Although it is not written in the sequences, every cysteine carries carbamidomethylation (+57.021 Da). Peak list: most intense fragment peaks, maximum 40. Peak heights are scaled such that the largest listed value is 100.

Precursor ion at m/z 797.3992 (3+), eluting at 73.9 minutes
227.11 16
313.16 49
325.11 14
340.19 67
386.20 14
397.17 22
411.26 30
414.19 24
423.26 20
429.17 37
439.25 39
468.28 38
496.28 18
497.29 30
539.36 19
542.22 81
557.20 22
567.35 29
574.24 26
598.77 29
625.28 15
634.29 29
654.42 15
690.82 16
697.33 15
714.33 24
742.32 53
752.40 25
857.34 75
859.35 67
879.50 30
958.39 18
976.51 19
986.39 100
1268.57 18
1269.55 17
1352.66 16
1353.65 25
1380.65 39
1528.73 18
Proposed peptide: CPRCPADEPLAIMKPEIVFF (prob. 0.99)
Modified residues: only the fixed ones; Chemical formula: C108H168N26O29S3; Precursor mass error: +5.2 ppm; Share of listed intensity explained: 65%; Cleavages seen: 10 of 19; Source protein: NAD-dependent protein deacetylase sirtuin-1 (SIRT1, Q96EB6); Species: Homo sapiens; Residues the ladder does not order: C1-R3, C4-A6, K14-V18
Peak labels: 313.16 y2, 340.19 internal EPL, 386.20 a3, 397.17 b3-NH3, 414.19 b3, 429.17 b7 2+, 439.25 internal PEIV, 468.28 internal KPEI, 542.22 b9 2+, 557.20 b4-NH3, 598.77 b10 2+, 625.28 b11-H2O 2+, 634.29 b11 2+, 690.82 b12 2+, 714.33 a6, 742.32 b6, 857.34 b7, 879.50 y7, 958.39 a8, 986.39 b8, 1380.65 b12

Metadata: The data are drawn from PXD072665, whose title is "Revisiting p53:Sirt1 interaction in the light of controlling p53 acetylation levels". The biological material was derived from Homo sapiens. Recorded for this sample: material: recombinant Sirt1; treatment: DSBU cross-linking; extract: AspN and trypsin digest. Proteins were subjected to digestion with trypsin.